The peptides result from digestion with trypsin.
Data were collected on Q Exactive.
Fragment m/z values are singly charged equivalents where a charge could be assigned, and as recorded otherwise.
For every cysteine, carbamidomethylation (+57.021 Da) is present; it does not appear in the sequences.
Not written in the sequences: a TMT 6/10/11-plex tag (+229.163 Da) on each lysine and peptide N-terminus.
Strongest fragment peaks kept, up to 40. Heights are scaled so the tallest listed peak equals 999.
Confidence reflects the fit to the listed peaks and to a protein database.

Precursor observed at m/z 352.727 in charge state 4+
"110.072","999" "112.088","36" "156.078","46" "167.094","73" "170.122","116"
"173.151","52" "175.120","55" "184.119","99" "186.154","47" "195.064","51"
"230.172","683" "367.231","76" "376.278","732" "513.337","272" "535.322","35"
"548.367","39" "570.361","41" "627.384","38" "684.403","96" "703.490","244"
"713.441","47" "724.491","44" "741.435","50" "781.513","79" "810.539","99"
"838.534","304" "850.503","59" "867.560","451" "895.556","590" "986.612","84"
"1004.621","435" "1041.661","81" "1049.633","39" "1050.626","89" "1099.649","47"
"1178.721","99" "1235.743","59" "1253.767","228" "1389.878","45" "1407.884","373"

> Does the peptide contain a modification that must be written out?
Modifications to report: none.

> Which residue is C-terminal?
Residue: lysine (K).

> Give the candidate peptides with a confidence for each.
  HKGGGHK (near certain, 99%)

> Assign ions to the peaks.
| m/z | ion |
|---|---|
| 376.278 | y1 |
| 513.337 | y2 |
| 570.361 | y3 |
| 627.384 | y4 |
| 684.403 | y5 |
| 1041.661 | y6 |
| 367.231 | b1 |
| 184.119 | b1++ |
| 724.491 | b2 |
| 781.513 | b3 |
| 838.534 | b4 |
| 895.556 | b5 |
| 810.539 | a4 |
| 867.560 | a5 |
| 1407.884 | p |
| 110.072 | H immonium |
| 230.172 | whole tag |

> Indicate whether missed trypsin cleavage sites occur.
1 missed, following K2.